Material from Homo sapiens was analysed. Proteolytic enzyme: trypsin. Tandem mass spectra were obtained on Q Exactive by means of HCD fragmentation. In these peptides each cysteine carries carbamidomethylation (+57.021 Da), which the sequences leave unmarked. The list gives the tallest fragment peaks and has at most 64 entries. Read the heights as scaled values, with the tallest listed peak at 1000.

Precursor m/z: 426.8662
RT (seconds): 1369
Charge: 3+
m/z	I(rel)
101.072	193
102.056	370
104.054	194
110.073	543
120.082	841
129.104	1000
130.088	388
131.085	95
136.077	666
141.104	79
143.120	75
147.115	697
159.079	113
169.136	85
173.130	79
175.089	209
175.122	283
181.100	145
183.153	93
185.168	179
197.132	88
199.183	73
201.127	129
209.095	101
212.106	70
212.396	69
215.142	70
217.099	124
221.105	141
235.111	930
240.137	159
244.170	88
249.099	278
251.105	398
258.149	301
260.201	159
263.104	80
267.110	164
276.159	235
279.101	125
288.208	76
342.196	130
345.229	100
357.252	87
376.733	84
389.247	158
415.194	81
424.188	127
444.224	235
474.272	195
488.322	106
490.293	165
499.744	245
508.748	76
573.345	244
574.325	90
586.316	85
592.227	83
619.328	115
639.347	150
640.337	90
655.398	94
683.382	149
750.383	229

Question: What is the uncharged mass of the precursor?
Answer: A neutral mass of 1277.577 Da follows from (m/z − 1.00728) × 3.

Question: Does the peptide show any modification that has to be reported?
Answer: No modification to report.

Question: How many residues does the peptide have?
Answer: Its length is 10 residues.

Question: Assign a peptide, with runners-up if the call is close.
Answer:
  DFEHMETIEK [confident, 99%]

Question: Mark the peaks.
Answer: 147.12 y1, 276.16 y2, 389.25 y3, 490.29 y4, 619.33 y5, 750.38 y6, 444.22 y7++, 508.75 y8++, 263.10 b2, 129.10 y1-H2O, 130.09 y1-NH3, 258.15 y2-H2O, 499.74 y8-H2O++, 235.11 a2, 102.06 immonium E, 104.05 immonium M, 110.07 immonium H, 120.08 immonium F

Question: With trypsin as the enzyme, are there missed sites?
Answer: Count: 0.

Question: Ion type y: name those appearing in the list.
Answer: y1, y2, y3, y4, y5, y6, y7 and y8.

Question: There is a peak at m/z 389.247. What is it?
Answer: m/z 389.247 is due to y3, that is, the last 3 residues (IEK), charge 1+.